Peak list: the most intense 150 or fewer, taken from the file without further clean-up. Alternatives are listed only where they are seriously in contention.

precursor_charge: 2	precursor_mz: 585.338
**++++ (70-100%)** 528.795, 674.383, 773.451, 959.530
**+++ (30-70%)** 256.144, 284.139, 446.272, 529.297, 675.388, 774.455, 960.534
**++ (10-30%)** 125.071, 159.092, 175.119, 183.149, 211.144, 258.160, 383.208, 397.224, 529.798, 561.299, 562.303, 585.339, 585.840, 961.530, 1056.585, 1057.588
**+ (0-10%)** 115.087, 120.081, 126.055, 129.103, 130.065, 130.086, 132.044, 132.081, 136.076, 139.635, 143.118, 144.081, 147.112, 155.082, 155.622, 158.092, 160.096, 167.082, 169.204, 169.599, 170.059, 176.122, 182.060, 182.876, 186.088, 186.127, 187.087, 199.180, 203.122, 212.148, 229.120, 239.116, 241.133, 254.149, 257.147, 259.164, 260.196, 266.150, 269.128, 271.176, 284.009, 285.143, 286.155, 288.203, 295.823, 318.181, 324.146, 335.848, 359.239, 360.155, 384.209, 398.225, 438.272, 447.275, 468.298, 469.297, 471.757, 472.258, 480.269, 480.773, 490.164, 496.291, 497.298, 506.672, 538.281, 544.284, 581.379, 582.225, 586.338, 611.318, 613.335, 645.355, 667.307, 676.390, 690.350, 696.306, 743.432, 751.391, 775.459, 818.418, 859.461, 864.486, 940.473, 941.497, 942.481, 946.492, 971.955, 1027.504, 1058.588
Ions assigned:
mz,ion
175.119,y(1) +R
288.203,y(2) +I
359.239,y(3) +A
446.272,y(4) +S
561.299,y(5) +D
674.383,y(6) +L
773.451,y(7) +V
959.530,y(8) +W
480.269,y(8)^2+
1056.585,y(9) +P
528.795,y(9)^2+
211.144,b(2) +IP
397.224,b(3) +W
496.291,b(4) +V
158.092,y(1)-NH3
271.176,y(2)-NH3
471.757,y(8)-NH3^2+
183.149,a(2)
468.298,a(4)
585.339,parent^2+
229.120,internal LD
256.144,internal PW-CO
258.160,internal WV-CO
284.139,internal PW
286.155,internal WV
383.208,internal PWV
611.318,internal PWVLD
159.092,imm W
160.096,imm W isotope
176.122,y(1) isotope
212.148,b(2) isotope
257.147,internal PW-CO isotope
259.164,internal WV-CO isotope
285.143,internal PW isotope
384.209,internal PWV isotope
398.225,b(3) isotope
447.275,y(4) isotope
469.297,a(4) isotope
472.258,y(8)-NH3^2+ isotope
480.773,y(8)^2+ isotope
497.298,b(4) isotope
529.297,y(9)^2+ isotope
529.798,y(9)^2+ 2nd isotope
562.303,y(5) isotope
585.840,parent^2+ isotope
586.338,parent^2+ 2nd isotope
675.388,y(6) isotope
676.390,y(6) 2nd isotope
774.455,y(7) isotope
775.459,y(7) 2nd isotope
960.534,y(8) isotope
961.530,y(8) 2nd isotope
1057.588,y(9) isotope
1058.588,y(9) 2nd isotope
Match: IPWVLDSAIR
Assignment confidence: confident
Molecular formula: C55H88N14O14
Monoisotopic mass: 1168.6604 Da
Intensity explained: 91%
Residues whose order the peaks leave open: none

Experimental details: Species: Homo sapiens. Precursor fragmentation: HCD.